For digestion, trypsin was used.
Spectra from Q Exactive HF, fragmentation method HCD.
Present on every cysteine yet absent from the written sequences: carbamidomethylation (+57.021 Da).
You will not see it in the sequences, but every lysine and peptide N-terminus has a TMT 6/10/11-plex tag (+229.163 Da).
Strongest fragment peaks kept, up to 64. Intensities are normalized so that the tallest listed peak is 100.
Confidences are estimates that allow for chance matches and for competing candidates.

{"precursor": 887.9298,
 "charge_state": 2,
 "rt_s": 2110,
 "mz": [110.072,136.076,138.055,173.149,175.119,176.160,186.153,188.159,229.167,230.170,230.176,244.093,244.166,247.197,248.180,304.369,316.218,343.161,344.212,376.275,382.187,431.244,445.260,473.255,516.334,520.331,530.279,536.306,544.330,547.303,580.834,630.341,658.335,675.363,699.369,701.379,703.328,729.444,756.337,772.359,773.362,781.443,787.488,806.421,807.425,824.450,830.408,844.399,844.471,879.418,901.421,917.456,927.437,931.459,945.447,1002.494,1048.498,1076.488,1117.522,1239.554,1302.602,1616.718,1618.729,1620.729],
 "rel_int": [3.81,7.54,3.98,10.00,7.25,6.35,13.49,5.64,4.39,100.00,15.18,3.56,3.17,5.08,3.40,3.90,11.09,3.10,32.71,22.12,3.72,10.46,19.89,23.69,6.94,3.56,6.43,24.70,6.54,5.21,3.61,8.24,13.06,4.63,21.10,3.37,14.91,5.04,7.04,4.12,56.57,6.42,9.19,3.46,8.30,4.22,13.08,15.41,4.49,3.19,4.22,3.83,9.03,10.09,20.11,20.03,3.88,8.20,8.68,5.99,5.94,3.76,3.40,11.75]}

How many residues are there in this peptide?
It has 11 residues.

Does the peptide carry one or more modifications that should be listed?
None to report.

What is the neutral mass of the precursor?
Computed: 1773.845 Da. Method: (m/z − 1.00728) × 2.

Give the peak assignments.
imm(Y) at 136.076 | whole tag at 230.170 | int(QD) at 244.093 | a1 at 316.218 | b1 at 344.212 | y1 at 376.275 | a2 at 445.260 | b2 at 473.255 | b3 at 530.279 | y2 at 536.306 | a4 at 630.341 | b4 at 658.335 | y3 at 699.369 | b5-NH3 at 756.337 | b5 at 773.362 | y4 at 830.408 | b6 at 844.399 | prec-NH3++ at 879.418 | a7 at 917.456 | b7-H2O at 927.437 | y5 at 931.459 | b7 at 945.447 | y6 at 1002.494 | a8 at 1048.498 | b8 at 1076.488 | y7 at 1117.522 | b9 at 1239.554 | y9 at 1302.602

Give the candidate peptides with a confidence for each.
1. NEGQDATMYCK | 99%

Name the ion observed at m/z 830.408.
The peak at m/z 830.408 is the ion y4, which here means the last 4 residues (MYCK), charge 1+.

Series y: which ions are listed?
y1, y2, y3, y4, y5, y6, y7 and y9.